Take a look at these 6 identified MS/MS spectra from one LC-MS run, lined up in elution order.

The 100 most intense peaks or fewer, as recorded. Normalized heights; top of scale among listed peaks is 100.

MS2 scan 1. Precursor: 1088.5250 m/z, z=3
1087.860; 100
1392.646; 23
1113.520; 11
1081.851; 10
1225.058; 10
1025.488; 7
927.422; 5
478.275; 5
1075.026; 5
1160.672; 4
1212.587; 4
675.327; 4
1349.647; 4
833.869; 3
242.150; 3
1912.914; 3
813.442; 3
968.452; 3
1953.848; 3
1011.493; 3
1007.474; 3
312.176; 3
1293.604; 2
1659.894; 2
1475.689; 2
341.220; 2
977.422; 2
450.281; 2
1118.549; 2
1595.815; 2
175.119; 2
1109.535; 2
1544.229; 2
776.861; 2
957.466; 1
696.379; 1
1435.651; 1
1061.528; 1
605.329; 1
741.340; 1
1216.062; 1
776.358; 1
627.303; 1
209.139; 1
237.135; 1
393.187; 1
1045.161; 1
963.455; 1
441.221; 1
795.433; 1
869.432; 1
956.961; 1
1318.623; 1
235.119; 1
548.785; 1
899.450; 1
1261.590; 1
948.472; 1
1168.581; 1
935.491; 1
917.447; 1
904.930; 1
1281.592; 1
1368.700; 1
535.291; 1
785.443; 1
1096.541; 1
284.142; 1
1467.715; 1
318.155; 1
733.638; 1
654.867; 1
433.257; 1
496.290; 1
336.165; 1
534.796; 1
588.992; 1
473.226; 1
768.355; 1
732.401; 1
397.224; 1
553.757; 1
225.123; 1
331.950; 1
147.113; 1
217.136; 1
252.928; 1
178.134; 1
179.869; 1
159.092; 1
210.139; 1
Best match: IQVHPTHPWLVTADDSDHVSVWNWEHR isolated at M+2 - confident, 99%
Chemical formula: C148H209N43O42
Annotated peaks:
m/z 159.092: W immonium
m/z 175.119: y1
m/z 209.139: internal-VH-CO
m/z 225.123: b2-NH3
m/z 235.119: internal-HP
m/z 237.135: internal-VH
m/z 242.150: b2
m/z 312.176: y2
m/z 318.155: internal-HPT-H2O
m/z 336.165: internal-HPT
m/z 341.220: b3
m/z 397.224: internal-PWL
m/z 441.221: y3
m/z 450.281: a4
m/z 473.226: internal-HPTH
m/z 478.275: b4
m/z 496.290: internal-PWLV
m/z 548.785: b9(2+)
m/z 605.329: b10(2+)
m/z 627.303: y4
m/z 654.867: b11(2+)
m/z 675.327: y10(2+)
m/z 696.379: b12-H2O(2+)
m/z 732.401: b13-NH3(2+)
m/z 741.340: y5
m/z 776.358: y12(2+)
m/z 776.861: y12(2+) iso1
m/z 785.443: a7
m/z 795.433: b7-H2O
m/z 813.442: b7
m/z 833.869: y13(2+)
m/z 899.450: b16(2+)
m/z 927.422: y6
m/z 956.961: b17(2+)
m/z 957.466: b17(2+) iso1
m/z 977.422: y16(2+)
m/z 1007.474: y25(3+)
m/z 1025.488: b18(2+)
m/z 1075.026: b19(2+)
m/z 1081.851: precursor-H2O(3+)
m/z 1087.860: precursor(3+)
m/z 1109.535: b20-H2O(2+)
m/z 1113.520: y8
m/z 1118.549: b20(2+)
m/z 1212.587: y9
m/z 1216.062: y20-H2O(2+)
m/z 1225.058: y20(2+)
m/z 1293.604: y21(2+)
m/z 1349.647: y10
m/z 1392.646: y23(2+)
m/z 1475.689: b25(2+)
m/z 1544.229: b26(2+)
m/z 1595.815: b14
m/z 1912.914: b17
m/z 1953.848: y16

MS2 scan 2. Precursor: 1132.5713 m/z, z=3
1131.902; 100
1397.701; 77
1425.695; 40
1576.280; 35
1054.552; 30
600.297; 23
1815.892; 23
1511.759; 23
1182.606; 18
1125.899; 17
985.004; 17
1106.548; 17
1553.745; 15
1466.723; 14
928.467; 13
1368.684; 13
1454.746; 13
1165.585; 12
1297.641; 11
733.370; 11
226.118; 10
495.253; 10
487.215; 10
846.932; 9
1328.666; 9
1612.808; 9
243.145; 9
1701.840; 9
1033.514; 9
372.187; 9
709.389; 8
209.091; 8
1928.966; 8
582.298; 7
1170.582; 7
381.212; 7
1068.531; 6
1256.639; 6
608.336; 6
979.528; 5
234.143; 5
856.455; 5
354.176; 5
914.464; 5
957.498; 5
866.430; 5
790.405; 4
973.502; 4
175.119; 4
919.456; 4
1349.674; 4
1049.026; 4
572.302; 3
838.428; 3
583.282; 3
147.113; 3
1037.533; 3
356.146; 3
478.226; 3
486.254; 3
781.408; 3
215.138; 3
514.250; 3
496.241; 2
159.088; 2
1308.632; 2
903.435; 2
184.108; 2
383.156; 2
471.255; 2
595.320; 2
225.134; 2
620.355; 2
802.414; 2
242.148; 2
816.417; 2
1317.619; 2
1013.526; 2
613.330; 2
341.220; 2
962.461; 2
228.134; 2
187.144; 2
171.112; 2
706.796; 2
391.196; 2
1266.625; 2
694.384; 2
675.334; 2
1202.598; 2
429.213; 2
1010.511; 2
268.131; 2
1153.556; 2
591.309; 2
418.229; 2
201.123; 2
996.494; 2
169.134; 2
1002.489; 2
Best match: NKEDLPEELIFHINYLGADQPTFTLNFSK isolated at M+2 - confident, 99%
Chemical formula: C156H233N37O48
Annotated peaks:
m/z 147.113: y1
m/z 171.112: internal-LG
m/z 187.144: internal-TL-CO
m/z 215.138: internal-TL
m/z 225.134: b2-H2O
m/z 226.118: b2-NH3
m/z 228.134: internal-IN
m/z 234.143: y2
m/z 242.148: internal-LGA
m/z 243.145: b2
m/z 354.176: b3-H2O
m/z 356.146: internal-PEE
m/z 372.187: b3
m/z 381.212: y3
m/z 391.196: internal-INY
m/z 478.226: b8(2+)
m/z 486.254: internal-KEDL
m/z 487.215: b4
m/z 495.253: y4
m/z 572.302: a5
m/z 582.298: b5-H2O
m/z 583.282: b5-NH3
m/z 591.309: b10(2+)
m/z 600.297: b5
m/z 608.336: y5
m/z 709.389: y6
m/z 733.370: b12(2+)
m/z 781.408: b13-NH3(2+)
m/z 838.428: b14-NH3(2+)
m/z 846.932: b14(2+)
m/z 856.455: y7
m/z 919.456: b15-H2O(2+)
m/z 928.467: b15(2+)
m/z 957.498: y8
m/z 985.004: b16(2+)
m/z 1013.526: b17(2+)
m/z 1033.514: y18(2+)
m/z 1037.533: y9-NH3
m/z 1049.026: b18(2+)
m/z 1054.552: y9
m/z 1068.531: b9
m/z 1106.548: b19(2+)
m/z 1125.899: precursor-H2O(3+)
m/z 1131.902: precursor(3+)
m/z 1165.585: y10-NH3
m/z 1170.582: b20(2+)
m/z 1182.606: y10
m/z 1297.641: y11
m/z 1328.666: b11
m/z 1368.684: y12
m/z 1397.701: y24(2+)
m/z 1425.695: y13
m/z 1511.759: y26(2+)
m/z 1576.280: y27(2+)
m/z 1701.840: y15
m/z 1815.892: y16
m/z 1928.966: y17

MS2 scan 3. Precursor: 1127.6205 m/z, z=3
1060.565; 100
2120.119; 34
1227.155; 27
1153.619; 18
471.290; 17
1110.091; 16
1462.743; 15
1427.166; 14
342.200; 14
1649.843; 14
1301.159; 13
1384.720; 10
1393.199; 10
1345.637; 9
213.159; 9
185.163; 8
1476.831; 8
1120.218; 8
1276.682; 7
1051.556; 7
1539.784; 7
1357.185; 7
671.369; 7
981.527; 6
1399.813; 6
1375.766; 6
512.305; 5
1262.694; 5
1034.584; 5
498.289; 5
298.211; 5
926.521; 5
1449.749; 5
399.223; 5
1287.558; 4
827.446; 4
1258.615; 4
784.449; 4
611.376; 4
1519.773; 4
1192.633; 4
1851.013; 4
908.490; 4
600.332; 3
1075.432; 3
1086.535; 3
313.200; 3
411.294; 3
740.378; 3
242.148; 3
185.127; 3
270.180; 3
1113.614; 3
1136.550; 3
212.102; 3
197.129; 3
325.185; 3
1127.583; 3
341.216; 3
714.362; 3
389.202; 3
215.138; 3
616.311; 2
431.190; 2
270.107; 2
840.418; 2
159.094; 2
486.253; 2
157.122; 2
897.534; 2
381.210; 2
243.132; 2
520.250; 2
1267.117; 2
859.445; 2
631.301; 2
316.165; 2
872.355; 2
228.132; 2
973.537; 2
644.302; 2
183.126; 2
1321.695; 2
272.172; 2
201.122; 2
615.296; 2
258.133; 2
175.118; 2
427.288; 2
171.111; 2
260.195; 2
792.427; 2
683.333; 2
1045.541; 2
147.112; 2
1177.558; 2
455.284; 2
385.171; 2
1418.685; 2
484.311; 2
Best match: LVEIGVTDVFSVPGDFNLTLLDHLIAEPNLK isolated at M+2 - fairly confident, 90%
Chemical formula: C156H248N36O47
Annotated peaks:
m/z 147.112: y1
m/z 171.111: internal-IG
m/z 185.127: internal-IA
m/z 185.163: a2
m/z 197.129: internal-VP
m/z 201.122: internal-VT
m/z 212.102: internal-PN
m/z 213.159: b2
m/z 215.138: internal-LT
m/z 228.132: internal-NL
m/z 243.132: internal-EI
m/z 260.195: y2
m/z 270.107: internal-PGD
m/z 270.180: internal-IGV
m/z 298.211: internal-LIA
m/z 325.185: internal-PNL
m/z 342.200: b3
m/z 399.223: internal-VEIG
m/z 427.288: a4
m/z 455.284: b4
m/z 471.290: y4
m/z 484.311: a5
m/z 512.305: b5
m/z 600.332: y5
m/z 611.376: b6
m/z 644.302: internal-PGDFNL
m/z 671.369: y6
m/z 784.449: y7
m/z 827.446: b8
m/z 897.534: y8
m/z 926.521: b9
m/z 1034.584: y9
m/z 1051.556: y19-H2O(2+)
m/z 1060.565: y19(2+)
m/z 1110.091: y20(2+)
m/z 1153.619: y21(2+)
m/z 1227.155: y22(2+)
m/z 1262.694: y11
m/z 1276.682: y23(2+)
m/z 1384.720: y25(2+)
m/z 1476.831: y13
m/z 1851.013: y16
m/z 2120.119: y19

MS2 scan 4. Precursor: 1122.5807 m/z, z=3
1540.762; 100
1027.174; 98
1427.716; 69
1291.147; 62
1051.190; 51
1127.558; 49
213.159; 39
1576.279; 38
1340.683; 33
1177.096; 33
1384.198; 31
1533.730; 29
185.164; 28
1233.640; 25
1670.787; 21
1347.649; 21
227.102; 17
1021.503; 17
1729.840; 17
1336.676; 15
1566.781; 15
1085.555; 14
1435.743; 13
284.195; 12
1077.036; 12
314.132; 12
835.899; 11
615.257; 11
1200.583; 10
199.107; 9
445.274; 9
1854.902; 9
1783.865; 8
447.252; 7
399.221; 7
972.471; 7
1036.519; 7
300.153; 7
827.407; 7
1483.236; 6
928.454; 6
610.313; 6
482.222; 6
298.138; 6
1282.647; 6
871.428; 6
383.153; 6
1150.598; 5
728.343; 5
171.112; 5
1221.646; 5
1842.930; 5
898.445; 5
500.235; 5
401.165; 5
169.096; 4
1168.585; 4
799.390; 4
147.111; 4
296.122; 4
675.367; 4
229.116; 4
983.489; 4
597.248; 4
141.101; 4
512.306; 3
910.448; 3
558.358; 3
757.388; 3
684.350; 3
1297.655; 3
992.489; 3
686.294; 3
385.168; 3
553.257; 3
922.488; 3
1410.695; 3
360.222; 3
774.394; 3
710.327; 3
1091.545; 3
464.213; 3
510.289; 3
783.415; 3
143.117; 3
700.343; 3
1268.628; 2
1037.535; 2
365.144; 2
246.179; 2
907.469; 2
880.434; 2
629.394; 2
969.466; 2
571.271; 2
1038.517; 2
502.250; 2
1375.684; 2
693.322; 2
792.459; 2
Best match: LVAPESSVDLVTVAQALHWFDLTNFYSNVK isolated at M+2 - confident, 99%
Chemical formula: C156H235N37O46
Annotated peaks:
m/z 141.101: internal-AP-CO
m/z 143.117: internal-VA-CO
m/z 147.111: y1
m/z 169.096: internal-AP
m/z 171.112: internal-VA
m/z 185.164: a2
m/z 199.107: internal-PE-CO
m/z 213.159: b2
m/z 227.102: internal-PE
m/z 229.116: internal-DL
m/z 246.179: y2
m/z 284.195: b3
m/z 296.122: internal-PES-H2O
m/z 298.138: internal-APE
m/z 314.132: internal-PES
m/z 360.222: y3
m/z 365.144: internal-YSN
m/z 385.168: internal-APES
m/z 401.165: internal-PESS
m/z 447.252: y4
m/z 464.213: internal-YSNV
m/z 500.235: internal-PESSV
m/z 510.289: b5
m/z 610.313: y5
m/z 615.257: internal-PESSVD
m/z 684.350: b7
m/z 757.388: y6
m/z 783.415: b8
m/z 835.899: y13(2+)
m/z 871.428: y7
m/z 880.434: b9-H2O
m/z 898.445: b9
m/z 972.471: y8
m/z 1051.190: y28(3+)
m/z 1077.036: y18(2+)
m/z 1085.555: y9
m/z 1127.558: y19(2+)
m/z 1168.585: y20-NH3(2+)
m/z 1177.096: y20(2+)
m/z 1200.583: y10
m/z 1233.640: y21(2+)
m/z 1282.647: y22-NH3(2+)
m/z 1291.147: y22(2+)
m/z 1340.683: y23(2+)
m/z 1347.649: y11
m/z 1375.684: y24-NH3(2+)
m/z 1384.198: y24(2+)
m/z 1427.716: y25(2+)
m/z 1483.236: y26-H2O(2+)
m/z 1533.730: y12
m/z 1540.762: y27(2+)
m/z 1576.279: y28(2+)
m/z 1670.787: y13
m/z 1783.865: y14
m/z 1854.902: y15

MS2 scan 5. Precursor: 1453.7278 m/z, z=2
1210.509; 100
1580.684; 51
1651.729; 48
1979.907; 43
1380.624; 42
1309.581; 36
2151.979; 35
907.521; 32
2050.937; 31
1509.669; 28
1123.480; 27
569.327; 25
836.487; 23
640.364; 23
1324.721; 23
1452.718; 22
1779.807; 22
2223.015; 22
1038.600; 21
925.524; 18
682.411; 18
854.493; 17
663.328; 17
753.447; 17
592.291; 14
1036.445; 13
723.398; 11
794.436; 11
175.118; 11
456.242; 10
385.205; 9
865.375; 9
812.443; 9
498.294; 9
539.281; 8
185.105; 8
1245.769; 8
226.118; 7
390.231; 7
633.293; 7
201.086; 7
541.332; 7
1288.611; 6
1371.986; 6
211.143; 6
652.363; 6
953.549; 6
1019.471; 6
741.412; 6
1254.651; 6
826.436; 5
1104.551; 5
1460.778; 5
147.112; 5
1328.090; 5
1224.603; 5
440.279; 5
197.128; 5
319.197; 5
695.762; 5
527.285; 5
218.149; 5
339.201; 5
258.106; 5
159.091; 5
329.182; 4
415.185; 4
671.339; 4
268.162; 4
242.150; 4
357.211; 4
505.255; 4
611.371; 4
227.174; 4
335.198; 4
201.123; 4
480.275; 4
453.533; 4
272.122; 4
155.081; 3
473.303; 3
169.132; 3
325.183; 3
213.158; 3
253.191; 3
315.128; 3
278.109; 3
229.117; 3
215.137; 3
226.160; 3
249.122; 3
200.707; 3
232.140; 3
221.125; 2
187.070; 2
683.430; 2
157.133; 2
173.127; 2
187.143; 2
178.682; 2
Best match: LALAEALATALSQAAEAVSSGNSDASDATAK isolated at M+2 - confident, 99%
Chemical formula: C120H202N34O49
Annotated peaks:
m/z 147.112: y1
m/z 157.133: a2
m/z 187.070: internal-DA
m/z 201.086: internal-AE
m/z 201.123: y2-NH3
m/z 218.149: y2
m/z 272.122: internal-AEA
m/z 319.197: y3
m/z 329.182: internal-LSQ
m/z 357.211: internal-ALAT
m/z 385.205: internal-ALAE
m/z 390.231: y4
m/z 480.275: b5-H2O
m/z 498.294: b5
m/z 505.255: y5
m/z 541.332: a6
m/z 569.327: b6
m/z 592.291: y6
m/z 663.328: y7
m/z 682.411: b7
m/z 753.447: b8
m/z 836.487: b9-H2O
m/z 854.493: b9
m/z 865.375: y9
m/z 907.521: b10-H2O
m/z 925.524: b10
m/z 1036.445: y11
m/z 1038.600: b11
m/z 1123.480: y12
m/z 1210.509: y13
m/z 1309.581: y14
m/z 1324.721: b14
m/z 1380.624: y15
m/z 1452.718: precursor(2+)
m/z 1509.669: y16
m/z 1580.684: y17
m/z 1651.729: y18
m/z 1779.807: y19
m/z 1979.907: y21
m/z 2050.937: y22
m/z 2151.979: y23
m/z 2223.015: y24

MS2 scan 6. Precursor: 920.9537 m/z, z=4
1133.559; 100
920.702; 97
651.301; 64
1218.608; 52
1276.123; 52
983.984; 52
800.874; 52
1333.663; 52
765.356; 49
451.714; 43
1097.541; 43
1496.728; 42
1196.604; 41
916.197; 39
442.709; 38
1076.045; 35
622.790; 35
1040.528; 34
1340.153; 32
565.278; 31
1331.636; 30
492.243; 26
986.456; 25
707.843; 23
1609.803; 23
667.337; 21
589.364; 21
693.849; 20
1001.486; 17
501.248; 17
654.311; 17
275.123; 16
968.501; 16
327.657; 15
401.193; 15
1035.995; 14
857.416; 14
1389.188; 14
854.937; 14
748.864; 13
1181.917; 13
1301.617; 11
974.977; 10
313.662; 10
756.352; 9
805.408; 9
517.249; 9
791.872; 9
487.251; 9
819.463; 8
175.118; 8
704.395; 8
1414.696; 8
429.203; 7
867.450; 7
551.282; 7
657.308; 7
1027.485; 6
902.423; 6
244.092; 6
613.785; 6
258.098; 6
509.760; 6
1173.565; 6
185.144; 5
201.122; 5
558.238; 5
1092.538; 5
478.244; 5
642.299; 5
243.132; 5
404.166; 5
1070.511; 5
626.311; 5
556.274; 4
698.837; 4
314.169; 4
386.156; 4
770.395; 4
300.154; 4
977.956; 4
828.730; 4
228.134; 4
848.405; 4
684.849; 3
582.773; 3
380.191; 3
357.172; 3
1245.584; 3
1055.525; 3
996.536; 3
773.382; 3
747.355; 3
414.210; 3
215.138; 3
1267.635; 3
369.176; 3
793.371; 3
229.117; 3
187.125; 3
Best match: HHELHFTVQDGIDAIEEVIYHVETYDVTTIR isolated at M+1 - confident, 99%
Chemical formula: C165H247N43O53
Annotated peaks:
m/z 175.118: y1
m/z 201.122: internal-TV
m/z 215.138: internal-TI
m/z 228.134: internal-VQ
m/z 229.117: internal-ID
m/z 243.132: internal-EL
m/z 244.092: internal-QD
m/z 275.123: b2
m/z 300.154: internal-IDA
m/z 314.169: internal-AIE
m/z 327.657: b5(2+)
m/z 357.172: internal-GIDA
m/z 380.191: internal-HEL
m/z 386.156: b3-H2O
m/z 401.193: b6(2+)
m/z 404.166: b3
m/z 414.210: internal-IYH
m/z 442.709: b7-H2O(2+)
m/z 451.714: b7(2+)
m/z 492.243: b8-H2O(2+)
m/z 501.248: b8(2+)
m/z 517.249: b4
m/z 556.274: b9-H2O(2+)
m/z 565.278: b9(2+)
m/z 589.364: y5
m/z 613.785: b10-H2O(2+)
m/z 622.790: b10(2+)
m/z 626.311: a5
m/z 642.299: b11-H2O(2+)
m/z 651.301: b11(2+)
m/z 654.311: b5
m/z 667.337: y11(2+)
m/z 698.837: b12-H2O(2+)
m/z 704.395: y6
m/z 707.843: b12(2+)
m/z 748.864: y12(2+)
m/z 756.352: b13-H2O(2+)
m/z 765.356: b13(2+)
m/z 791.872: b14-H2O(2+)
m/z 800.874: b14(2+)
m/z 805.408: y13(2+)
m/z 828.730: b21(3+)
m/z 848.405: b15-H2O(2+)
m/z 854.937: y14(2+)
m/z 857.416: b15(2+)
m/z 867.450: y7
m/z 902.423: b7
m/z 916.197: precursor-H2O(4+)
m/z 920.702: precursor(4+)
m/z 968.501: y8
m/z 974.977: y16-H2O(2+)
m/z 983.984: y16(2+)
m/z 986.456: b17(2+)
m/z 1001.486: b8
m/z 1027.485: b18-NH3(2+)
m/z 1035.995: b18(2+)
m/z 1040.528: y17(2+)
m/z 1076.045: y18(2+)
m/z 1092.538: b19(2+)
m/z 1097.541: y9
m/z 1133.559: y19(2+)
m/z 1196.604: y10
m/z 1218.608: y21(2+)
m/z 1276.123: y22(2+)
m/z 1331.636: y23-NH3(2+)
m/z 1333.663: y11
m/z 1340.153: y23(2+)
m/z 1496.728: y12
m/z 1609.803: y13

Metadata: The material is from Arabidopsis thaliana. The study asks how the disordered TPLATE complex subunits AtEH1 and AtEH2 drive biomolecular condensation during clathrin-mediated endocytosis in plants. Proximity labelling with AtEH1 fused to TurboID in Arabidopsis cell suspension cultures identified proximal proteins, compared against a large set of TurboID experiments with unrelated baits. Experimental condition: strain: PSB-D; material: cell suspension culture. The protein sample was treated with trypsin for digestion. Source instrument: Q Exactive.